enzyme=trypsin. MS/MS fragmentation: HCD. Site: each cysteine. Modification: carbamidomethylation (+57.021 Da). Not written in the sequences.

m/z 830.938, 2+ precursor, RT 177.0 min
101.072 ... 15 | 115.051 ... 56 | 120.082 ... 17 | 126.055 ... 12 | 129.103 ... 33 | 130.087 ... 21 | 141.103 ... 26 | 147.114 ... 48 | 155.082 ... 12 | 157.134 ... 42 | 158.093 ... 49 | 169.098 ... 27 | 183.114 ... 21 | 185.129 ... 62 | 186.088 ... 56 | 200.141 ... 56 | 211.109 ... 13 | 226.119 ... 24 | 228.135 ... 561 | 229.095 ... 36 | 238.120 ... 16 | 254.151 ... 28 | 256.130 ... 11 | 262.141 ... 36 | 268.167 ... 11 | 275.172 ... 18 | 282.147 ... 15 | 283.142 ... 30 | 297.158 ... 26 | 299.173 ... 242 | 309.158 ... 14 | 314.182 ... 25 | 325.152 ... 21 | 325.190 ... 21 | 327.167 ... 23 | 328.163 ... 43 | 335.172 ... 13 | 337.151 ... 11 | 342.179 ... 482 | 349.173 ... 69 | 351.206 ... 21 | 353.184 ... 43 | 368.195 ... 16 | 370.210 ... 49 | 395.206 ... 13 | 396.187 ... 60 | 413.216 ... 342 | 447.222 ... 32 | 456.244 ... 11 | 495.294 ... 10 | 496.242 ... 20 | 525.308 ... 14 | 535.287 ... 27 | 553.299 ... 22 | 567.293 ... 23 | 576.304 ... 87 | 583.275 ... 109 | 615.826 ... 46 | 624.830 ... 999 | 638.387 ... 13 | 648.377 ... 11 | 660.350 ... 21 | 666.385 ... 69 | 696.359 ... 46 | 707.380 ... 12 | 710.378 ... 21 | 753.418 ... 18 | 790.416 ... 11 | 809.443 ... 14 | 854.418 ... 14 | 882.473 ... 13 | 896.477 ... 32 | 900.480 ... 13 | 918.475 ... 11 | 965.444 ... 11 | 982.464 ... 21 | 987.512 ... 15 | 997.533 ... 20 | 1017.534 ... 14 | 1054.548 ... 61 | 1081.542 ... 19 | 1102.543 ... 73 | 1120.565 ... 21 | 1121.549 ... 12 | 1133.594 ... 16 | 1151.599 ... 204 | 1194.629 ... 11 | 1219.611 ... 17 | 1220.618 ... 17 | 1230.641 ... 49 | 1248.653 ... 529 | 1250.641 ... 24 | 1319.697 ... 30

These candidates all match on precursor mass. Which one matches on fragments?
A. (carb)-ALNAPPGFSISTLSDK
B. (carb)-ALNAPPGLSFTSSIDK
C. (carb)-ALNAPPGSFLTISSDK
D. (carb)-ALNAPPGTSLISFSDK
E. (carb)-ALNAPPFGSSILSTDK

Candidate D.

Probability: 99%
Fragment annotation:
115.051 → b1
120.082 → immonium F
129.103 → y1-H2O
130.087 → y1-NH3
141.103 → int(AP-CO)
147.114 → y1
155.082 → int(PG)
158.093 → int(NA-CO)
169.098 → int(AP)
186.088 → int(NA)
200.141 → a2
228.135 → b2
238.120 → int(PGT-H2O)
256.130 → int(PGT)
262.141 → y2
283.142 → int(NAP)
299.173 → int(LNA)
314.182 → a3
325.152 → b3-NH3
342.179 → b3
349.173 → y3
353.184 → int(PPGT)
395.206 → b4-H2O
396.187 → b4-NH3
413.216 → b4
456.244 → int(PGTSL)
496.242 → y4
553.299 → int(PPGTSL)
567.293 → y11-H2O(2+)
576.304 → y11(2+)
583.275 → y5
615.826 → y12-H2O(2+)
624.830 → y12(2+)
660.350 → y13(2+)
696.359 → y6
809.443 → y7
896.477 → y8
997.533 → y9
1054.548 → y10
1133.594 → y11-H2O
1151.599 → y11
1230.641 → y12-H2O
1248.653 → y12
1319.697 → y13